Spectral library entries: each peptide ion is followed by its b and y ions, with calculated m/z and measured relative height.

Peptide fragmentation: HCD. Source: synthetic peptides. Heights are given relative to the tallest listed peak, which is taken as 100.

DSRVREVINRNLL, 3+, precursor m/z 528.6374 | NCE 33
970.568 : 10.13 (y(8))
841.525 : 19.80 (y(7))
742.457 : 32.05 (y(6))
629.373 : 60.26 (y(5))
613.372 : 43.15 (y(10)²⁺)
563.838 : 18.12 (y(9)²⁺)
535.291 : 23.41 (b(9)²⁺)
515.330 : 10.12 (y(4))
478.270 : 26.84 (b(8)²⁺)
458.236 : 6.70 (b(4))
421.728 : 19.70 (b(7)²⁺)
372.193 : 50.02 (b(6)²⁺)
371.732 : 4.65 (y(6)²⁺)
359.167 : 13.84 (b(3))
315.190 : 4.45 (y(5)²⁺)
307.672 : 63.20 (b(5)²⁺)
245.186 : 26.54 (y(2))
203.066 : 16.42 (b(2))
132.102 : 100.00 (y(1))

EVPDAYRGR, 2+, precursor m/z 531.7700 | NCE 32
467.249 : 17.94 (y(8)²⁺)
417.714 : 100.00 (y(7)²⁺)
388.242 : 1.01 (y(3))
369.188 : 3.00 (y(6)²⁺)
311.675 : 63.18 (y(5)²⁺)
232.140 : 4.72 (y(2))
229.118 : 3.59 (b(2))
175.119 : 6.24 (y(1))

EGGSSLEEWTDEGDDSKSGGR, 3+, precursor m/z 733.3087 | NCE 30
1223.513 : 34.30 (y(12))
1122.466 : 41.09 (y(11))
1007.439 : 33.62 (y(10))
934.401 : 19.86 (y(17)²⁺)
890.885 : 29.52 (y(16)²⁺)
878.396 : 49.61 (y(9))
834.343 : 76.32 (y(15)²⁺)
769.821 : 57.13 (y(14)²⁺)
706.348 : 22.89 (y(7))
705.300 : 100.00 (y(13)²⁺)
612.260 : 76.81 (y(12)²⁺)
591.321 : 22.33 (y(6))
561.737 : 35.64 (y(11)²⁺)
504.223 : 25.85 (y(10)²⁺)
439.702 : 20.00 (y(9)²⁺)
376.194 : 36.89 (y(4))
289.162 : 9.81 (y(3))
244.093 : 14.58 (b(3))
187.071 : 9.80 (b(2))
175.119 : 36.08 (y(1))